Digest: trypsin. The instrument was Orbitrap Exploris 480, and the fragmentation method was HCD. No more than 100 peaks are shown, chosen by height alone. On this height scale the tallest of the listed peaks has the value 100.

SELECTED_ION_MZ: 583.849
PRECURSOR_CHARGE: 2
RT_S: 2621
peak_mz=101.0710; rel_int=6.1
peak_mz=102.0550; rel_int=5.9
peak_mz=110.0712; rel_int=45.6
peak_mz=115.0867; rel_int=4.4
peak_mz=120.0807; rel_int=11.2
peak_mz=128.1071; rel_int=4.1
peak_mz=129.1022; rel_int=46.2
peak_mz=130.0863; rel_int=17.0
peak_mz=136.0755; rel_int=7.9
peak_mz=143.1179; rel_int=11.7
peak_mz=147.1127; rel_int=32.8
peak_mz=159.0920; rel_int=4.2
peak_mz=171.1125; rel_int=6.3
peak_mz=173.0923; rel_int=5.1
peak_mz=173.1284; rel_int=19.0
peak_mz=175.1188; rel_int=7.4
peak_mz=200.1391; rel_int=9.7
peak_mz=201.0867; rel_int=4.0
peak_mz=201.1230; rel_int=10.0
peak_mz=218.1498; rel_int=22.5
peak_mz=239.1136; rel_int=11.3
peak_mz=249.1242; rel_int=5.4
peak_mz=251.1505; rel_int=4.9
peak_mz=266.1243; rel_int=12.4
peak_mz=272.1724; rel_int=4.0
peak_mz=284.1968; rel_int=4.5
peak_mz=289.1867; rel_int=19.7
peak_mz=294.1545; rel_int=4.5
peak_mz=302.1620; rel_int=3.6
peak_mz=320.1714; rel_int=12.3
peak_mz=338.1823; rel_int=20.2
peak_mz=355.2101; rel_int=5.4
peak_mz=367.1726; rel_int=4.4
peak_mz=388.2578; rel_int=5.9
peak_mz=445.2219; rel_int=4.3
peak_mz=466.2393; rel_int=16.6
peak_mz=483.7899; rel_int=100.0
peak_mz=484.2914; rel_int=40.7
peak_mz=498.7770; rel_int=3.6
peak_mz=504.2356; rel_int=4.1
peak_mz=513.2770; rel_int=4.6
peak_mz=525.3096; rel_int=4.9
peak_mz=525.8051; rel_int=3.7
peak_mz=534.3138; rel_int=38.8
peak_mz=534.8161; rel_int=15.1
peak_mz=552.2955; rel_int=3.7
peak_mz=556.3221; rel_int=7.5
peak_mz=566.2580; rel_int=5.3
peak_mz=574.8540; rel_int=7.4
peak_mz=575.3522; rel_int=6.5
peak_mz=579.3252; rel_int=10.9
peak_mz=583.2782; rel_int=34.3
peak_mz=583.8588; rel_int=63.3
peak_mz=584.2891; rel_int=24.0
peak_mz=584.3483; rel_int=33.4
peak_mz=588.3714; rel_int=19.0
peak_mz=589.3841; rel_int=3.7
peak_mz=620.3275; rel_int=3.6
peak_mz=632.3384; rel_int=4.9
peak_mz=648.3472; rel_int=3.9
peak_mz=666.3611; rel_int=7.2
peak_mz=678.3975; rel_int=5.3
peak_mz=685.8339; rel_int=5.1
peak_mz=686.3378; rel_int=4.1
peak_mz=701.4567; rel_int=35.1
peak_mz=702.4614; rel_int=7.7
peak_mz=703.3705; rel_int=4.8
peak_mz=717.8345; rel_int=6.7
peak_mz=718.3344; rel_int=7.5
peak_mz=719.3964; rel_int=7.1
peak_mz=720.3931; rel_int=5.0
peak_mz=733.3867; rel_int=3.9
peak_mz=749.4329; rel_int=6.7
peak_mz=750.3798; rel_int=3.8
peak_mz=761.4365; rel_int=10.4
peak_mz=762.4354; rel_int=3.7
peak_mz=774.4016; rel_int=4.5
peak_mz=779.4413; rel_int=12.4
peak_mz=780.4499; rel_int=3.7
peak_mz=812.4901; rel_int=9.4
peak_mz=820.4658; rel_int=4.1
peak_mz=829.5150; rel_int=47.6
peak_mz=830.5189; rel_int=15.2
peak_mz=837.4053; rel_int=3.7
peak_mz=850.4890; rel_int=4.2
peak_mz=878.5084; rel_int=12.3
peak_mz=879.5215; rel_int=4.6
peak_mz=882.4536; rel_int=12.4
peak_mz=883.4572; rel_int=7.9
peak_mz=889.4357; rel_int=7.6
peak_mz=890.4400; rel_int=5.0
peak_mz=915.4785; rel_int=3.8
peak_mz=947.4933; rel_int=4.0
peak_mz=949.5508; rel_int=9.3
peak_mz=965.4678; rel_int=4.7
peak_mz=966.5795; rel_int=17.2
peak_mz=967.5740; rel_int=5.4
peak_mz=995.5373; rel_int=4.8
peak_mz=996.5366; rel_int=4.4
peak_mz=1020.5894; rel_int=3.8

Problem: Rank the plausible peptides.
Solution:
1. VTHQISLVAAK, 99%

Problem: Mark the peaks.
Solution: 101.0710 [Q immonium] | 110.0712 [H immonium] | 129.1022 [y1-H2O] | 130.0863 [y1-NH3] | 147.1127 [y1] | 173.1284 [a2] | 200.1391 [y2-H2O] | 201.1230 [b2] | 218.1498 [y2] | 239.1136 [internal TH] | 266.1243 [internal HQ] | 289.1867 [y3] | 320.1714 [b3-H2O] | 338.1823 [b3] | 367.1726 [internal THQ] | 388.2578 [y4] | 466.2393 [b4] | 483.7899 [y9²⁺] | 484.2914 [y9²⁺+i] | 525.3096 [y10-H2O²⁺] | 534.3138 [y10²⁺] | 534.8161 [y10²⁺+i] | 579.3252 [b5] | 588.3714 [y6] | 648.3472 [b6-H2O] | 666.3611 [b6] | 701.4567 [y7] | 702.4614 [y7+i] | 761.4365 [b7-H2O] | 762.4354 [b7-H2O+i] | 779.4413 [b7] | 780.4499 [b7+i] | 812.4901 [y8-NH3] | 829.5150 [y8] | 830.5189 [y8+i] | 878.5084 [b8] | 949.5508 [b9] | 966.5795 [y9] | 1020.5894 [b10]
Probable co-eluting peptide: GIIYVDKTEK, 2+, precursor 583.33. Ions: 171.1125 [b2] | 284.1968 [b3] | 620.3275 [y5] | 719.3964 [y6] | 882.4536 [y7] | 995.5373 [y8]